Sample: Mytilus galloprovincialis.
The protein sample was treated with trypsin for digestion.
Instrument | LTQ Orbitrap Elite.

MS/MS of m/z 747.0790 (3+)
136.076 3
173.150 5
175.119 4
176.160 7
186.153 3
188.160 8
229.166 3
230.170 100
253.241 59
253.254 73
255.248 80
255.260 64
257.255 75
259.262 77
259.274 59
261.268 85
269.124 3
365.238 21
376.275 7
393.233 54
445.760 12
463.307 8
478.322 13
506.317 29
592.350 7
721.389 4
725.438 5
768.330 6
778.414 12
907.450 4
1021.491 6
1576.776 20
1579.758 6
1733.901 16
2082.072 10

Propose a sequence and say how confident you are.
(tmt)-YLPGNSK(tmt)NEGEESK(tmt)
Chance of being right: 0.99
Other contenders: nothing close

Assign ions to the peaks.
y1 376.275
y2 463.307
y3 592.350
y4 721.389
y5 778.414
y6 907.450
y7 1021.491
y12 1733.901
b1 393.233
b2 506.317
a1 365.238
a2 478.322
Y immonium 136.076
tag ion 230.170

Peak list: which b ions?
b1 and b2.

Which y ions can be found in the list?
y1, y2, y3, y4, y5, y6, y7 and y12.